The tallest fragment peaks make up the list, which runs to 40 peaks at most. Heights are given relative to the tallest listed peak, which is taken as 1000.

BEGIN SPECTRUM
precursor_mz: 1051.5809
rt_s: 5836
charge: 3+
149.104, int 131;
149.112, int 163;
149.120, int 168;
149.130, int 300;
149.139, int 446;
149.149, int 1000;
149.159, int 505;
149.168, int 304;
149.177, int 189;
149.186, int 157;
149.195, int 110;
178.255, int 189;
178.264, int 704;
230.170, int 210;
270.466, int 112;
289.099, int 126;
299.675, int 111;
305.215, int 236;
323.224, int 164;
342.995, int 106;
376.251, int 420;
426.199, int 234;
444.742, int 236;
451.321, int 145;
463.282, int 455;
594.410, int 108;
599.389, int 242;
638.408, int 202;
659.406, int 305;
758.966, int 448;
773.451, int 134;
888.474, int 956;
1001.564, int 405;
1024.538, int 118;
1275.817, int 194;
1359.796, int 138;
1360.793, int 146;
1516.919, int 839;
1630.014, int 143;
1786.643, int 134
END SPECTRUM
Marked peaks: int(C[Carbamidomethyl]Q) at 289.10 | whole tag at 305.22 | b1 at 376.25 | int(PVND) at 426.20 | b2 at 463.28 | y5 at 599.39 | y8^2 at 638.41 | b4 at 659.41 | y11^2 at 758.97 | b5 at 773.45 | b6 at 888.47 | b7 at 1001.56 | y8 at 1275.82 | y11 at 1516.92 | y12 at 1630.01
Best candidate: [TMTpro]-ASPVNDIFC[Carbamidomethyl]QSLPGSPFK[TMTpro]PLTLR
Est. probability: 0.90
Formula: C131[13C]14H232N32[15N]4O39S | Calculated mass: 3151.7349 Da | Precursor error: -4.5 ppm | Share of listed intensity explained: 47% | Protein: Endoplasmic reticulum lectin 1 (Erlec1, Q8VEH8) | Organism: Mus musculus

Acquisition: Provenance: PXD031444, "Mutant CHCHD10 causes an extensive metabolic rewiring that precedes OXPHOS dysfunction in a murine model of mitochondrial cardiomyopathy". This one is from Mus musculus. Sample details: material: heart. Enzyme used for proteolysis: trypsin. Instrument and fragmentation method: Orbitrap Fusion Lumos, HCD.